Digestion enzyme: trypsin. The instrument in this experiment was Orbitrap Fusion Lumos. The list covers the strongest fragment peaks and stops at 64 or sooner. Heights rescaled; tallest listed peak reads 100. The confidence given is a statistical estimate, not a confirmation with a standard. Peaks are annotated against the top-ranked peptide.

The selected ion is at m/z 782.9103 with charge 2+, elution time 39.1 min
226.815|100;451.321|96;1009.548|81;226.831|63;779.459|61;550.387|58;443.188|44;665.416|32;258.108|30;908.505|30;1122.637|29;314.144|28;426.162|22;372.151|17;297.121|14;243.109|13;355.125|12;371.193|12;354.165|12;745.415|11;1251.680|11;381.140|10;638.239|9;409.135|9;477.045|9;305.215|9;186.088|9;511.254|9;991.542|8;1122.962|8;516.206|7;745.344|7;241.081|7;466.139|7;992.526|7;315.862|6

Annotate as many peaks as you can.
451.32 [y1] | 550.39 [y2] | 665.42 [y3] | 779.46 [y4] | 908.51 [y5] | 1009.55 [y6] | 1122.64 [y7] | 1251.68 [y8] | 186.09 [b2] | 314.14 [b3] | 443.19 [b4] | 991.54 [y6-H2O] | 992.53 [y6-NH3] | 297.12 [b3-NH3] | 426.16 [b4-NH3] | 243.11 [int(NQ)] | 258.11 [int(QE)] | 371.19 [int(QEI)] | 372.15 [int(NQE)] | 305.22 [tag ion]

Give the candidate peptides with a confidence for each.
ANQEITENDVK(tmtpro) 99%

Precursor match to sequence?
The theoretical m/z is 782.9105, which gives an error of -0.3 ppm.

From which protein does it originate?
DNA-directed RNA polymerase subunit beta' (rpoC, Q6MJ10), residues 846 to 856.

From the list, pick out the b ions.
b2, b3 and b4.